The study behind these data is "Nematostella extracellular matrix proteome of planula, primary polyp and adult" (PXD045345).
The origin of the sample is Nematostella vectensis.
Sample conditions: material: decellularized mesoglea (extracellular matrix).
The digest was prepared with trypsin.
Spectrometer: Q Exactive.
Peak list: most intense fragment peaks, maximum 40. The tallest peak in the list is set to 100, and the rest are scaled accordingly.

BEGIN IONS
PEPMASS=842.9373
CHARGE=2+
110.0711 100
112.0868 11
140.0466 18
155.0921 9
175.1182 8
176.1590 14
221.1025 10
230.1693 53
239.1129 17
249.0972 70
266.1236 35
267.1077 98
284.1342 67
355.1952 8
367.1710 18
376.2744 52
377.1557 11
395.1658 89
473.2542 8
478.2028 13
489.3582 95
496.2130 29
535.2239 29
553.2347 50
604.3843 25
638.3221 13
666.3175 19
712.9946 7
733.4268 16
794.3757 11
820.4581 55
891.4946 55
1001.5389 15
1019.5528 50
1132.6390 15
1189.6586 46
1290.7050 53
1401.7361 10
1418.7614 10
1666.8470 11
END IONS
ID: (+42.01)-SHQTGIQASEDLK(+229.16) [almost certain, 99%]
Modified residues: acetylation on the N-terminus and a TMT 6/10/11-plex tag on K13 | Elemental formula: C68[13C]4H118N19[15N]O26 | Explained intensity: 87% | Source protein: ADF-H domain-containing protein (NEMVEDRAFT_v1g181605, A7RT59) | Position in protein: 2-14
Explained peaks: y1 (376.2744); y2 (489.3582); y3 (604.3843); y4 (733.4268); y5 (820.4581); y6 (891.4946); y7 (1019.5528); y8 (1132.6390); y9 (1189.6586); y10 (1290.7050); y11 (1418.7614); b2 (267.1077); b3 (395.1658); b4 (496.2130); b5 (553.2347); b6 (666.3175); b7 (794.3757); y7-H2O (1001.5389); y11-NH3 (1401.7361); b2-H2O (249.0972); b3-H2O (377.1557); b4-H2O (478.2028); b5-H2O (535.2239); a2 (239.1129); a3 (367.1710); a6 (638.3221); internal HQ (266.1236); H immonium (110.0711); whole tag (230.1693)